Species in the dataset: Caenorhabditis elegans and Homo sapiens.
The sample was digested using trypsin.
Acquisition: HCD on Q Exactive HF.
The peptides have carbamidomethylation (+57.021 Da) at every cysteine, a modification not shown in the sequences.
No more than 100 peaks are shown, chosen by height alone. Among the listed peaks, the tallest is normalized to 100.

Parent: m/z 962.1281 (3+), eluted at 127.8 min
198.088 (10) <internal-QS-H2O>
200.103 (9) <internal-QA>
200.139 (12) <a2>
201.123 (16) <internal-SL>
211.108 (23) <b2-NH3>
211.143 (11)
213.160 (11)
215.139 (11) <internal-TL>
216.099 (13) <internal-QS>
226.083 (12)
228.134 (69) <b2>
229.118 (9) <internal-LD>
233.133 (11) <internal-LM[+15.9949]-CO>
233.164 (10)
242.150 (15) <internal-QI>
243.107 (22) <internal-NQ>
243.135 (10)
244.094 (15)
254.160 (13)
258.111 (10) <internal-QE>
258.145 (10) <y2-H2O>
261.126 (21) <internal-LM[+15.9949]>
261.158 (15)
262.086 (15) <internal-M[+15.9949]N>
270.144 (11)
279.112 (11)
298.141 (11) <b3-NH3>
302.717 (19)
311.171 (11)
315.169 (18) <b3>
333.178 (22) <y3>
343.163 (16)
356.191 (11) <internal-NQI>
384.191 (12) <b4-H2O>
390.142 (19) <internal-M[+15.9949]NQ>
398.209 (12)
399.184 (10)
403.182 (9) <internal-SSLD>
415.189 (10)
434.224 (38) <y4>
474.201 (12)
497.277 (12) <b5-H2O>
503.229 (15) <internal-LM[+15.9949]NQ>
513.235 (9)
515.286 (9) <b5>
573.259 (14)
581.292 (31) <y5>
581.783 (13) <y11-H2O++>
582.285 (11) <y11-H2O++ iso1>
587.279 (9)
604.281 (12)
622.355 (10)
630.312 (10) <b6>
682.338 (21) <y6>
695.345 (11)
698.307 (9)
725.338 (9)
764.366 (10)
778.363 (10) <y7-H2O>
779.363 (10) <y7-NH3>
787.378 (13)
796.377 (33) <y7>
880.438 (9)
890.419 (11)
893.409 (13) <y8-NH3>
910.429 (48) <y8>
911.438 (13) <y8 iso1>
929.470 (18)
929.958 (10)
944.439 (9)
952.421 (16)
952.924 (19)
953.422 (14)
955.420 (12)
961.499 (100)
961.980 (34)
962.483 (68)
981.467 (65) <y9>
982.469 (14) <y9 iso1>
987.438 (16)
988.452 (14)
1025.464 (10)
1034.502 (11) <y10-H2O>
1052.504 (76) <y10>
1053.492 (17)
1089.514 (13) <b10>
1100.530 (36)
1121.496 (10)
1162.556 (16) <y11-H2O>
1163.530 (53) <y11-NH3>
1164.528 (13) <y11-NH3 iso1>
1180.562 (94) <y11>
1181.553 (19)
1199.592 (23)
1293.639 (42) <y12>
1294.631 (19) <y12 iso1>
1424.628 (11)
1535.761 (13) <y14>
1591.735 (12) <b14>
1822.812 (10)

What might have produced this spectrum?
VQSSLDTQETLM[+15.9949]NQIQAANNTFTGEK
Probability: 99%

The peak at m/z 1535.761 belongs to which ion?
That peak, m/z 1535.761, is y14: the last 14 residues (NQIQAANNTFTGEK), charge 1+.